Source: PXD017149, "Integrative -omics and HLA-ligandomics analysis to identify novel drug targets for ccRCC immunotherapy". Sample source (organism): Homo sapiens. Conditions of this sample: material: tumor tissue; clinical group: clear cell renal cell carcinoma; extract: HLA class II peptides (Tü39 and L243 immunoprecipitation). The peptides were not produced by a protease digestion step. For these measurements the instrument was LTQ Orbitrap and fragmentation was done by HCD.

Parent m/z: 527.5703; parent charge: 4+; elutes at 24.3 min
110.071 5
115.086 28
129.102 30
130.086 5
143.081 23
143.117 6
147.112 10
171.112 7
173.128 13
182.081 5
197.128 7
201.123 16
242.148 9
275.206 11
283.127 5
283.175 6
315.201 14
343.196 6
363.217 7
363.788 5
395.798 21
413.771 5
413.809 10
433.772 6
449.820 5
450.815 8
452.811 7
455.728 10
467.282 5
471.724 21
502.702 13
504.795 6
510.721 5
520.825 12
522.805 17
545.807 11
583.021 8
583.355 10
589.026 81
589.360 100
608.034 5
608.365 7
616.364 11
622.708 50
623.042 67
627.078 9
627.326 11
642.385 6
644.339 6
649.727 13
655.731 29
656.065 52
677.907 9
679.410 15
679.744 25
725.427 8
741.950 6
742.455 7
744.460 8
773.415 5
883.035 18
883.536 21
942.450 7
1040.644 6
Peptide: AAVTPGKKAAATPAKKTVTPAK (very high)
Modifications: none
Calculated mass: 2106.2525 Da
Error: -0.2 ppm
Share of listed intensity explained: 69%
From protein: Nucleolin (NCL, P19338)
Protein positions: 81-102
Residues the ladder does not order: P5-K7, A10-T12, P13-K15, T17-T19, P20-A21
Fragment assignments: y1 = 147.11; y3 = 315.20; y6 = 616.36; y7 = 744.46; y10 = 1040.64; y10^2 = 520.83; y13^2 = 642.39; y14^2 = 677.91; y15^2 = 741.95; y18^2 = 883.04; y18^3 = 589.03; y19^3 = 622.71; y19^4 = 467.28; y20^3 = 655.73; y21^3 = 679.41; b2 = 143.08; b3 = 242.15; b4 = 343.20; y1-H2O = 129.10; y1-NH3 = 130.09; y2-NH3 = 201.12; a2 = 115.09; internal PGK = 283.18; y18^3 isotope = 589.36; y19^3 isotope = 623.04; y20^3 isotope = 656.07; y21^3 isotope = 679.74; y15^2 isotope = 742.46; y18^2 isotope = 883.54